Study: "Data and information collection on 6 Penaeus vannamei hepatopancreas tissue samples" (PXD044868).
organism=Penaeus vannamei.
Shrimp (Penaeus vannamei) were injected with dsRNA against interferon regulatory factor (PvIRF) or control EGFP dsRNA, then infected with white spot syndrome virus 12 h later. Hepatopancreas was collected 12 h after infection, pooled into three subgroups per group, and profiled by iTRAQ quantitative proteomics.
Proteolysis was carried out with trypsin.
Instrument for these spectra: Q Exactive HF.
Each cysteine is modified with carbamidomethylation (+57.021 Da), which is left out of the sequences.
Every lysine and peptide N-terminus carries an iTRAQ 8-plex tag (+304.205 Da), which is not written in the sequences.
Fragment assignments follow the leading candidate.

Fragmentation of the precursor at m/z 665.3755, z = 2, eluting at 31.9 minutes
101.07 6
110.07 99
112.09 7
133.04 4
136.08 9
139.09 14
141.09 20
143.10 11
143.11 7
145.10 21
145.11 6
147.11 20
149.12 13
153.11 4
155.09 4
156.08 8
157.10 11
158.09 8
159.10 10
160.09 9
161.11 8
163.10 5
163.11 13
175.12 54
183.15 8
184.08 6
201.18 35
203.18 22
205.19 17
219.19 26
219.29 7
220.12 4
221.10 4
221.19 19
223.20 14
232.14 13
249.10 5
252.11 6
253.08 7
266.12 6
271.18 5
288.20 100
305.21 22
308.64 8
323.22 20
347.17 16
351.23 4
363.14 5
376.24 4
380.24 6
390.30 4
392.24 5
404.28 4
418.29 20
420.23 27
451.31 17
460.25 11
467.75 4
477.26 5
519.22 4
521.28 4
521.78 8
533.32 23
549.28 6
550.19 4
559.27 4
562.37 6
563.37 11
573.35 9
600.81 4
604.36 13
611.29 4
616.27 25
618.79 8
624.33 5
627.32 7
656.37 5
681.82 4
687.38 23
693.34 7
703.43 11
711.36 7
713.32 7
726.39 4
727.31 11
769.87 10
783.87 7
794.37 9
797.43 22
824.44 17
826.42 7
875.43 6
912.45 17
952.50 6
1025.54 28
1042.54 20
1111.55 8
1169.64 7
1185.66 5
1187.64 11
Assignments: 175.12 -> y1+ +R, 288.20 -> y2+ +L, 627.32 -> y5+ +HSD, 726.39 -> y6+ +V, 797.43 -> y7+ +A, 912.45 -> y8+ +D, 418.29 -> b1+ +L, 533.32 -> b2+ +D, 604.36 -> b3+ +A, 703.43 -> b4+ +V, 1042.54 -> b7+ +HSD, 521.78 -> b7++, 158.09 -> y1-NH3+, 271.18 -> y2-NH3+, 390.30 -> a1+, 656.37 -> p-H2O++, 110.07 -> imm H, 112.09 -> imm R-NH3
Potential peptides: {"LDAVHSDLR": "99%"}
Modifications: only the fixed ones; Chemical formula: C50[13C]7H96N17[15N]O18; Calculated mass: 1328.7355 Da; Mass error: +0.7 ppm; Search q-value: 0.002; From protein: Putative fatty aldehyde dehydrogenase-like (C7M84_006537, A0A423TET4); Neutral mass: 1328.736 Da; Cleavage: one end was not made by the enzyme